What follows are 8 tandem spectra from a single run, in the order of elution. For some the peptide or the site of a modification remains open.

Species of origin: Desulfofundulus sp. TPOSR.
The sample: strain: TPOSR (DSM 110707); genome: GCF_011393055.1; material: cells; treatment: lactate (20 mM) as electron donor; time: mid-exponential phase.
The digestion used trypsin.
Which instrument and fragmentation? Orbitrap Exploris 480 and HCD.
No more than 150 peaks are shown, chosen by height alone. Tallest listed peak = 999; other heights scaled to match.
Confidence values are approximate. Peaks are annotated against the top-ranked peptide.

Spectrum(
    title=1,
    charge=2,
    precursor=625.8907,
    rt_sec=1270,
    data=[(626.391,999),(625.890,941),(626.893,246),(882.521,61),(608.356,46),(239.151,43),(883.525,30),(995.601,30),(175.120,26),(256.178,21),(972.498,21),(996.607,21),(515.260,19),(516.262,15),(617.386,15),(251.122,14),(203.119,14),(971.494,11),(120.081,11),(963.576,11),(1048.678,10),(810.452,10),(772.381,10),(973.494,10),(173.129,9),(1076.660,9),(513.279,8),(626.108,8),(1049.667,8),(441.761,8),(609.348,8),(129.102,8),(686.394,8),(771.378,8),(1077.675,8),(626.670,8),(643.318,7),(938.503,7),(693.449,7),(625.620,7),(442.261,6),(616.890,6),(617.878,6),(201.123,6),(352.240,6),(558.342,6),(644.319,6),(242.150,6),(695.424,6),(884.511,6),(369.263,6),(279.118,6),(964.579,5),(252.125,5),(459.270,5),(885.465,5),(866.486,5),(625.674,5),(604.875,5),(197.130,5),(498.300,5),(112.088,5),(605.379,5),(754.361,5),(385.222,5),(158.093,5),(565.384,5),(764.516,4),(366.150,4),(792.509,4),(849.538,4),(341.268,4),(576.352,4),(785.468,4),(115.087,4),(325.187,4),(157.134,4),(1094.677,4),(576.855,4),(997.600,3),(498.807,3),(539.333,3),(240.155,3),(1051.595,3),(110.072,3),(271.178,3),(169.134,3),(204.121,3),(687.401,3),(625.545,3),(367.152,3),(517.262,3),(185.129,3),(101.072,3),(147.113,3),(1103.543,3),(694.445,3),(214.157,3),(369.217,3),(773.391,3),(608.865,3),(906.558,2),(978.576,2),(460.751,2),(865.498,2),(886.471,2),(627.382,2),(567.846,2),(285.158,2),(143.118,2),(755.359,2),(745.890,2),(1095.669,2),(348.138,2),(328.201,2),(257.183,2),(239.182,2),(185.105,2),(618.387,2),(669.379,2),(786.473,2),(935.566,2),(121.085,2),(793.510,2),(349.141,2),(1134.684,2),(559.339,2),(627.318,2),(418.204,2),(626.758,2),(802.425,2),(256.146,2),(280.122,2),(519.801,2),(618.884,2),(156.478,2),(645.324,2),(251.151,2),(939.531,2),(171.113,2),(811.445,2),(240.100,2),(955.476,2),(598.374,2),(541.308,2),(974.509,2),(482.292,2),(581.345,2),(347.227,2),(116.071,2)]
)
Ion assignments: y1 +R = 175.120 | y5 = 459.270 | y6 +V = 558.342 | y7 +Q = 686.394 | y8 +V = 785.468 | y9 +P = 882.521 | y9^2 = 441.761 | y10 +I = 995.601 | y10^2 = 498.300 | y11^2 +R = 576.352 | b2 +VR = 256.178 | b3 +I = 369.263 | b5 +PV = 565.384 | b6 +Q = 693.449 | b6^2 = 347.227 | b7 +V = 792.509 | b8 +G = 849.538 | b9 +G = 906.558 | b10 +G = 963.576 | b10^2 = 482.292 | b11 +I = 1076.660 | y1-NH3 = 158.093 | y2-NH3 = 271.178 | y3-NH3 = 328.201 | y4-NH3 = 385.222 | y6-NH3 = 541.308 | y7-NH3 = 669.379 | y9-NH3 = 865.498 | y10-NH3 = 978.576 | y11-NH3 = 1134.684 | y11-NH3^2 = 567.846 | b2-NH3 = 239.151 | b3-NH3 = 352.240 | a3 = 341.268 | a7 = 764.516 | precursor-H2O^2 = 616.890 | precursor-NH3^2 = 617.386 | precursor^2 = 625.890 | internal GI-CO = 143.118 | internal PV-CO = 169.134 | internal GI = 171.113 | internal PV = 197.130 | internal QVG = 285.158 | internal PVQ = 325.187 | Imm-Q = 101.072 | Imm-R-NH3 = 112.088 | b2-NH3 iso1 = 240.155 | b2 iso1 = 257.183 | y9^2 iso1 = 442.261 | y11^2 iso1 = 576.855 | precursor^2 iso1 = 626.391 | precursor^2 iso2 = 626.893 | y7 iso1 = 687.401 | y8 iso1 = 786.473 | b7 iso1 = 793.510 | y9 iso1 = 883.525 | b10 iso1 = 964.579 | y10 iso1 = 996.607
ID: VRIPVQVGGGIR (0.99)
Calculated mass: 1249.7619 Da

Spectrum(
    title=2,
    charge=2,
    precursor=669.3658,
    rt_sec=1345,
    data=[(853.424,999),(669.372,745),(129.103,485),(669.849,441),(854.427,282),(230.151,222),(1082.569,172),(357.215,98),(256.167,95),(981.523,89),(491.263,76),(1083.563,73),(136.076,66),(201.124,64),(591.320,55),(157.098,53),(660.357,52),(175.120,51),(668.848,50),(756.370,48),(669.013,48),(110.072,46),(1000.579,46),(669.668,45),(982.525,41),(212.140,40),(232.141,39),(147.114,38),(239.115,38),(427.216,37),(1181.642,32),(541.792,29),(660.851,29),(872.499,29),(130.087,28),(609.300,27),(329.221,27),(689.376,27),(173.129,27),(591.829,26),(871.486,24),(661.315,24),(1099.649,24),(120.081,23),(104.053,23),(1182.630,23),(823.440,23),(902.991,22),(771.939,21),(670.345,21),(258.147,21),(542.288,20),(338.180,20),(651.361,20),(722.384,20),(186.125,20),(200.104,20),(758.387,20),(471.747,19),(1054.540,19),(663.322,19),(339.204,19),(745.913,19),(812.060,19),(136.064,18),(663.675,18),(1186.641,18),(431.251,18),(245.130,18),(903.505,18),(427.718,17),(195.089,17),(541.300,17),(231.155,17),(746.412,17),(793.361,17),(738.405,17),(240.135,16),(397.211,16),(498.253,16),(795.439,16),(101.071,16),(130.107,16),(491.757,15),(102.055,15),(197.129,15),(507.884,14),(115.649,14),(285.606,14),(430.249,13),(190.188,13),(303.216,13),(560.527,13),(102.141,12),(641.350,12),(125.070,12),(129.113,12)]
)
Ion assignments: y1 +R = 175.120 | y2 +G = 232.141 | y5 +TFE = 609.300 | y6 +F = 756.370 | y7 +P = 853.424 | y7^2 = 427.216 | y8 +K = 981.523 | y8^2 = 491.263 | y9 +T = 1082.569 | y9^2 = 541.792 | y10 +V = 1181.642 | y10^2 = 591.320 | b2 +GV = 157.098 | b3 +V = 256.167 | b4 +T = 357.215 | b4-H2O = 339.204 | a2 = 129.103 | a4 = 329.221 | precursor-H2O^2 = 660.357 | precursor^2 = 669.372 | internal VT-CO = 173.129 | internal VT = 201.124 | internal TK-H2O = 212.140 | internal TK = 230.151 | internal PF = 245.130 | Imm-E = 102.055 | Imm-F = 120.081 | Imm-R = 129.113 | a2 iso1 = 130.107 | internal TK iso1 = 231.155 | y7^2 iso1 = 427.718 | y7 iso1 = 854.427 | y8 iso1 = 982.525 | y9 iso1 = 1083.563
ID: GVVTKPFTFEGR (0.99)
Calculated mass: 1336.7139 Da

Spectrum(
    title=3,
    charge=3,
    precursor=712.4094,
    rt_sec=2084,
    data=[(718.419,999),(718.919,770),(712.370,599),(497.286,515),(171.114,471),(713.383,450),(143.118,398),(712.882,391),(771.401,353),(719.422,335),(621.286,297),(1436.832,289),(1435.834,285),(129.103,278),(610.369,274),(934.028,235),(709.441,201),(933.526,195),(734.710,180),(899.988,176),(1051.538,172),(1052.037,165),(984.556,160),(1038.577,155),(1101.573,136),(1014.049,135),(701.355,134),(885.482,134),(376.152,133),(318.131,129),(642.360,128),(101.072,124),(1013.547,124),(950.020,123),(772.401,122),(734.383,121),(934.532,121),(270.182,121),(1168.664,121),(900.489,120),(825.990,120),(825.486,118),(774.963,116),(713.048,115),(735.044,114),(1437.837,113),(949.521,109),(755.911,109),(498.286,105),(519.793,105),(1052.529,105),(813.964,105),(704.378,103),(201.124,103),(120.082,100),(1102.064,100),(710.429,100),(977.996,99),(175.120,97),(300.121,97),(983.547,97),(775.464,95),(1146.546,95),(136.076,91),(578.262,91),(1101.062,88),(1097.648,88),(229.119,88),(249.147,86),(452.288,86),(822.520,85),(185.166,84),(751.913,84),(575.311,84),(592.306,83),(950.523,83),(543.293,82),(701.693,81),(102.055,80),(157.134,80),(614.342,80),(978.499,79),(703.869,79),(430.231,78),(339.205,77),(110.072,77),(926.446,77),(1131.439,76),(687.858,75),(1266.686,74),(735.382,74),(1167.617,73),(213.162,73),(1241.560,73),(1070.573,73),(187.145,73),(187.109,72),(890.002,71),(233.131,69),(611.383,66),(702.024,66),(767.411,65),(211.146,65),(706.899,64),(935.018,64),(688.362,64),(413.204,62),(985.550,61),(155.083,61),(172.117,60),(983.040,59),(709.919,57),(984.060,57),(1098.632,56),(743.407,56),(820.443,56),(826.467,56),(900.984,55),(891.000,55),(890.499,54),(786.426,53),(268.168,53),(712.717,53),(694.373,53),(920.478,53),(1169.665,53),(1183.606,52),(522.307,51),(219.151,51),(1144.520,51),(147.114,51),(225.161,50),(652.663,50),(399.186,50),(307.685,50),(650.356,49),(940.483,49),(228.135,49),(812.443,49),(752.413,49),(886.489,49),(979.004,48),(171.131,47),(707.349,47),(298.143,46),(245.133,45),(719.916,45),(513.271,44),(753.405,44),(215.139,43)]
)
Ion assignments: no ion series assigned
ID: not identified

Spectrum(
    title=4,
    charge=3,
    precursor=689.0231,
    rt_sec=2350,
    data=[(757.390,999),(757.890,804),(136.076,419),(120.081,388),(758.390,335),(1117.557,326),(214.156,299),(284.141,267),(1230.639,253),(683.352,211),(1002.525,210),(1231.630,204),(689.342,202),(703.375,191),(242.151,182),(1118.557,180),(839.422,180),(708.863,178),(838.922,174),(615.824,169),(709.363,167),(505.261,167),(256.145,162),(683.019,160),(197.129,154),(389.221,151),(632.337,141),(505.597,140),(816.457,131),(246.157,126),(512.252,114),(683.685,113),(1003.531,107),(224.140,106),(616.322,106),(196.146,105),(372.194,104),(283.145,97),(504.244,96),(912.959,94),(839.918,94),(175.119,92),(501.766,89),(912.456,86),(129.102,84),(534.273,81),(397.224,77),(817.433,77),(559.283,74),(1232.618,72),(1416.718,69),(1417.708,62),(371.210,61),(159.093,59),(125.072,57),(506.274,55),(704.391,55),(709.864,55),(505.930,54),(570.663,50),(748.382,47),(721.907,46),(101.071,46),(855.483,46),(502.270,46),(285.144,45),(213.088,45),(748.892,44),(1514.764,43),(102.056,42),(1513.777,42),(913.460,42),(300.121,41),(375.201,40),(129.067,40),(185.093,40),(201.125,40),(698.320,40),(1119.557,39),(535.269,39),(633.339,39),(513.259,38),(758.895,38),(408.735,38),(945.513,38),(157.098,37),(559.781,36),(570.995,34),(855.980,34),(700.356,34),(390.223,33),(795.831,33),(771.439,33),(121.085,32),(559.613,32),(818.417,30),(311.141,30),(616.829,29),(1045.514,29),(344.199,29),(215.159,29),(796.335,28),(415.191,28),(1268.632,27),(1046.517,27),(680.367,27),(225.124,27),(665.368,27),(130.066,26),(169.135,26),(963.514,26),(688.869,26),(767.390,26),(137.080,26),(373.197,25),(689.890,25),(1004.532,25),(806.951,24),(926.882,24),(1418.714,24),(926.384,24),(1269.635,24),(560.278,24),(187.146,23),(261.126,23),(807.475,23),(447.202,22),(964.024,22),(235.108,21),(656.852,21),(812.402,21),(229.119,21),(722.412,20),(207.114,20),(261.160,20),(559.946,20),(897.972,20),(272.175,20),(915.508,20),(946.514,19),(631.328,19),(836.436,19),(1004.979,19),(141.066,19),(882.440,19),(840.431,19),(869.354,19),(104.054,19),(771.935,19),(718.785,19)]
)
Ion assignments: y1 +R = 175.119 | y2 +A = 246.157 | y3 +E = 375.201 | y4 +E = 504.244 | y5 +K = 632.337 | y13 = 1513.777 | y13^2 = 757.390 | y14^2 +Y = 838.922 | y14^3 = 559.613 | y15^2 +F = 912.456 | b2 +QL = 242.151 | b3 +F = 389.221 | y13-H2O^2 = 748.382 | b2-H2O = 224.140 | b2-NH3 = 225.124 | b3-H2O = 371.210 | b3-NH3 = 372.194 | b4-H2O = 534.273 | a1 = 101.071 | a2 = 214.156 | precursor-H2O^3 = 683.019 | internal LD-CO = 201.125 | internal LD = 229.119 | internal LF = 261.160 | internal FY-CO = 283.145 | internal FY = 311.141 | Imm-E = 102.056 | Imm-F = 120.081 | Imm-Y = 136.076 | Imm-W = 159.093 | Imm-F iso1 = 121.085 | Imm-Y iso1 = 137.080 | a2 iso1 = 215.159 | b3-NH3 iso1 = 373.197 | b3 iso1 = 390.223 | y14^3 iso1 = 559.946 | y14^3 iso2 = 560.278 | y5 iso1 = 633.339 | precursor-H2O^3 iso1 = 683.352 | precursor-H2O^3 iso2 = 683.685 | y13^2 iso1 = 757.890 | y13^2 iso2 = 758.390 | y13^2 iso3 = 758.895 | y14^2 iso1 = 839.422 | y14^2 iso2 = 839.918 | y15^2 iso1 = 912.959 | y15^2 iso2 = 913.460
ID: QLFYS(-18.01)WLDGELVKEEAR (0.30) / QLFYSWLD(-18.01)GELVKEEAR (0.30) / QLFYSWLDGE(-18.01)LVKEEAR (0.25)

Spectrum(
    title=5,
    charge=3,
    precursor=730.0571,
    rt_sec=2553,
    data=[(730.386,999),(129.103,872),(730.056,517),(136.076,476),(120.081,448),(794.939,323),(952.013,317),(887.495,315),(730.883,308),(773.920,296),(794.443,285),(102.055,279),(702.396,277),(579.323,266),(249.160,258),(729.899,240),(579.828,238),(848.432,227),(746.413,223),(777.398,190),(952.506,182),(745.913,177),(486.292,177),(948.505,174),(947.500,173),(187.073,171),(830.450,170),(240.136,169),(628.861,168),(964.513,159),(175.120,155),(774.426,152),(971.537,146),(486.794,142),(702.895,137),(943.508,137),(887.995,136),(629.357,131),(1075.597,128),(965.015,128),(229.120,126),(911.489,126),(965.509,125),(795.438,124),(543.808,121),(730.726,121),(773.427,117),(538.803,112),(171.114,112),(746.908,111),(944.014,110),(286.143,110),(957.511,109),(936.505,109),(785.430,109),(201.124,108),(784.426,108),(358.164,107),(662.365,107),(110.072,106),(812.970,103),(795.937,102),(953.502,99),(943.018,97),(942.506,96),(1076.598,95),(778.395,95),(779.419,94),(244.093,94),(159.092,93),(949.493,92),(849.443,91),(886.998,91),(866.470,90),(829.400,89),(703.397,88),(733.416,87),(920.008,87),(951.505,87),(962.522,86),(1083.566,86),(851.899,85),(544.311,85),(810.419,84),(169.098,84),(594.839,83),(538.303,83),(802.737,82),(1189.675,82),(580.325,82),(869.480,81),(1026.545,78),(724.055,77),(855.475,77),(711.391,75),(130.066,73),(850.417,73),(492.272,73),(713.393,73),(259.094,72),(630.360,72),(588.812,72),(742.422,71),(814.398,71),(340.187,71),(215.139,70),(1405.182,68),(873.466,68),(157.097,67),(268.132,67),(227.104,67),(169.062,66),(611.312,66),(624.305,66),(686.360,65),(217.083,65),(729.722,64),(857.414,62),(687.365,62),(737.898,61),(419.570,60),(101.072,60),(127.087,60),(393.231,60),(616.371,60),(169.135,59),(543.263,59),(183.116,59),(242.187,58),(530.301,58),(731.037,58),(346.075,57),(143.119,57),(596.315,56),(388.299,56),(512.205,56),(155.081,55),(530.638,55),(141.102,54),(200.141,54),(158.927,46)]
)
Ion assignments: y1 +R = 175.120 | y4 +M(+15.99)VA = 492.272 | y6 +GI = 662.365 | y7 +D = 777.398 | y8 +A = 848.432 | y9 +V = 947.500 | y10 +K = 1075.597 | y10^2 = 538.303 | y11^2 +I = 594.839 | y14^2 +DEI = 773.427 | y16^2 +NL = 886.998 | y17^2 +E = 951.505 | b2 +EG = 187.073 | b3 +V = 286.143 | y17-H2O^2 = 942.506 | b2-H2O = 169.062 | b3-H2O = 268.132 | b5-NH3 = 512.205 | b6-H2O = 624.305 | a1 = 102.055 | precursor-NH3^3 = 724.055 | precursor^3 = 729.722 | y10^2 iso1 = 538.803 | precursor^3 iso1 = 730.056 | precursor^3 iso2 = 730.386 | precursor^3 iso3 = 730.726 | y7 iso1 = 778.395 | y16^2 iso1 = 887.495 | y16^2 iso2 = 887.995 | y9 iso1 = 948.505 | y17^2 iso1 = 952.013 | y17^2 iso2 = 952.506 | y10 iso1 = 1076.598
ID: EGVENLDEIIKVADGIM(+15.99)VAR at M+1 (0.99)
Calculated mass: 2186.1253 Da

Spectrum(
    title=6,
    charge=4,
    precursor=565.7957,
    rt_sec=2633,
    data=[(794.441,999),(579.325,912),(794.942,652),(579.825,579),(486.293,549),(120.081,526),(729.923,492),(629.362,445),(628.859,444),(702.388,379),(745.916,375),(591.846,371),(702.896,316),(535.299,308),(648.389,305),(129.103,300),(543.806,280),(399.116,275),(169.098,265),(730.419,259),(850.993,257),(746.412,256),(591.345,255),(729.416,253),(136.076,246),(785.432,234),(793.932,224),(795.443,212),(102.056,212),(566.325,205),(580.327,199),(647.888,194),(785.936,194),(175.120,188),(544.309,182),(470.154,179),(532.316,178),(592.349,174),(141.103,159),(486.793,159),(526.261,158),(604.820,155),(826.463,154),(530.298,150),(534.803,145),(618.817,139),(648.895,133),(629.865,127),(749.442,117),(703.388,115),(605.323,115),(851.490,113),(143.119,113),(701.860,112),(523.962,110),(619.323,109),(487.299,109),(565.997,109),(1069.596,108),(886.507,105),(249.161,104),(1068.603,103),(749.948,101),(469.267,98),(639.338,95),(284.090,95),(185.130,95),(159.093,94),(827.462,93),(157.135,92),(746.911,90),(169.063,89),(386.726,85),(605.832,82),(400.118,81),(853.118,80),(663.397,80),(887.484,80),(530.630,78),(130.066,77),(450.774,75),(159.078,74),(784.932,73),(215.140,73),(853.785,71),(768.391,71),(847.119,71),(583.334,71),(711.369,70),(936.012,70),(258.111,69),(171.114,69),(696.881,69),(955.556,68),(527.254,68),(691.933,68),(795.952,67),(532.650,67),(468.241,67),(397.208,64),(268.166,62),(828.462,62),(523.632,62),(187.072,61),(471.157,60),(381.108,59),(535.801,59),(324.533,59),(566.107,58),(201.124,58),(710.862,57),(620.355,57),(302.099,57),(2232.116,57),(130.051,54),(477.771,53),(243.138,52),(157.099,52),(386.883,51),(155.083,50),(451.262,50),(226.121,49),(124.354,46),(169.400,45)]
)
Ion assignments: y1 +R = 175.120 | y4 +NFV = 535.299 | y5 +K = 663.397 | y6 +Y = 826.463 | y8 +NK = 1068.603 | y8^2 = 534.803 | y9^2 +I = 591.345 | y10^2 +L = 647.888 | y11^2 +Y = 729.416 | y12^2 +E = 793.932 | b2 +EG = 187.072 | b3 +D = 302.099 | y7-NH3^2 = 469.267 | y12-H2O^2 = 784.932 | y12-NH3^2 = 785.432 | b2-H2O = 169.063 | b3-H2O = 284.090 | b4-H2O = 399.116 | b5-H2O = 470.154 | a1 = 102.056 | a2 = 159.078 | internal DAA = 258.111 | Imm-F = 120.081 | Imm-Y = 136.076 | b4-H2O iso1 = 400.118 | b5-H2O iso1 = 471.157 | y9^2 iso1 = 591.846 | y9^2 iso2 = 592.349 | y10^2 iso1 = 648.389 | y10^2 iso2 = 648.895 | y11^2 iso1 = 729.923 | y11^2 iso2 = 730.419 | y12-NH3^2 iso1 = 785.936 | y12^2 iso1 = 794.441 | y12^2 iso2 = 794.942 | y12^2 iso3 = 795.443 | y6 iso1 = 827.462 | y6 iso2 = 828.462
ID: EGDDAALEYLINKYKNFVR at M+2 (0.99)
Calculated mass: 2257.1379 Da

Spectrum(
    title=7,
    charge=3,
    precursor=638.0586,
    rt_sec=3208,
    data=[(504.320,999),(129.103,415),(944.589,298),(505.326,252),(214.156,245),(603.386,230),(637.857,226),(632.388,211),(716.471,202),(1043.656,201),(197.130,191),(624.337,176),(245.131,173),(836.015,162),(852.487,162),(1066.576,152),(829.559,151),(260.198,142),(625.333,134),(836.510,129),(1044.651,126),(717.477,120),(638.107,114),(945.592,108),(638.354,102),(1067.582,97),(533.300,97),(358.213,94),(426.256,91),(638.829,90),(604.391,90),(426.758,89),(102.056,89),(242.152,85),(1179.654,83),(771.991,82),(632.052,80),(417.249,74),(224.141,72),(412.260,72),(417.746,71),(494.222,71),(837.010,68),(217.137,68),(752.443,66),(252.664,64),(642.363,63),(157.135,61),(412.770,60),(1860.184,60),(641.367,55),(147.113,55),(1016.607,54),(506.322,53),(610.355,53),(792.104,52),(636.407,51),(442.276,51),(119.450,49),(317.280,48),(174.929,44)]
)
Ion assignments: y1 +K = 147.113 | y2 +L = 260.198 | y4 +PF = 504.320 | y4^2 = 252.664 | y5 +V = 603.386 | y6 +L = 716.471 | y7 +L = 829.559 | y8 +D = 944.589 | y9 +V = 1043.656 | y15^2 = 836.015 | b2 +QL = 242.152 | y1-H2O = 129.103 | b2-H2O = 224.141 | b6-H2O = 624.337 | b7-H2O = 752.443 | b8-NH3 = 852.487 | b8-H2O^2 = 426.256 | b10-NH3 = 1066.576 | b10-H2O^2 = 533.300 | b11-NH3 = 1179.654 | a2 = 214.156 | precursor-H2O^3 = 632.052 | precursor-NH3^3 = 632.388 | internal VP = 197.130 | internal PF-CO = 217.137 | internal PF = 245.131 | internal PFL = 358.213 | Imm-E = 102.056 | b8-H2O^2 iso1 = 426.758 | y4 iso1 = 505.326 | y5 iso1 = 604.391 | y6 iso1 = 717.477 | y15^2 iso1 = 836.510 | y15^2 iso2 = 837.010 | y8 iso1 = 945.592 | y9 iso1 = 1044.651 | b10-NH3 iso1 = 1067.582
ID: QLETGLKVVDLLVPFLK (0.99)
Calculated mass: 1911.1445 Da

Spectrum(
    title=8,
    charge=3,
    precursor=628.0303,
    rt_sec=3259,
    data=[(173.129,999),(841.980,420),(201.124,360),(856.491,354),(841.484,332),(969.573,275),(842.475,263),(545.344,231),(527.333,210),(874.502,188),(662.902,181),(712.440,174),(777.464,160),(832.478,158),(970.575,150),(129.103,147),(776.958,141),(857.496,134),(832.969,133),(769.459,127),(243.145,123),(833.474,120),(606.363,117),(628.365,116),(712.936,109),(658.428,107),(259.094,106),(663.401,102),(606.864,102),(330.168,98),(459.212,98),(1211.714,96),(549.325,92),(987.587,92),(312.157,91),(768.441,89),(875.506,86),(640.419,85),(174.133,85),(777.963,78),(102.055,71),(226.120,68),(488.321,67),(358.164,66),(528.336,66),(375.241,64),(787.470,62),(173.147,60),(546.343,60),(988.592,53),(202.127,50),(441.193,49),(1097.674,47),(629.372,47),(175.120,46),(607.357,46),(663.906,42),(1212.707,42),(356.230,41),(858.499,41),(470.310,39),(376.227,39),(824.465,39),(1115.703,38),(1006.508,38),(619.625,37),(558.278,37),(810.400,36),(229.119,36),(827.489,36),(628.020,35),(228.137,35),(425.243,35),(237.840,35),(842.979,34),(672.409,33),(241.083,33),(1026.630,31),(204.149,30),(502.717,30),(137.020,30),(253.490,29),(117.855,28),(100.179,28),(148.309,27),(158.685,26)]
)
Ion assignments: no ion series assigned
ID: no reliable match